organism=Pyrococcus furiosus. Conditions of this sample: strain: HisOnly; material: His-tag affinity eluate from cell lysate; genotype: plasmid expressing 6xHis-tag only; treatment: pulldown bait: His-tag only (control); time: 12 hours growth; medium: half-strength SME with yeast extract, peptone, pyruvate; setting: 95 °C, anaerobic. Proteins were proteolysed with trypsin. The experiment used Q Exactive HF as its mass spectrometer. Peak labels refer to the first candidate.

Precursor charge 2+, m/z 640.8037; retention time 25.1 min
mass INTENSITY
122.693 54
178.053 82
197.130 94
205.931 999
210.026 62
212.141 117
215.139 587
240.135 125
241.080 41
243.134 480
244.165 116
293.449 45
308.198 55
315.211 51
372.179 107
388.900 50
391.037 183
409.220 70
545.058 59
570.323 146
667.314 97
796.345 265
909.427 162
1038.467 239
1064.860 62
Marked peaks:
409.220 → y_3
667.314 → y_5
796.345 → y_6
909.427 → y_7
1038.467 → y_8
243.134 → b_2
372.179 → b_3
215.139 → a_2
Matches:
1. LEEIEEEYAR	high
PTMs: none
Precursor error: -0.3 ppm
Cleavages seen: 5 of 9
Taxon: Pyrococcus furiosus
Order not fixed by the main ion series: L1-E2, Y8-R10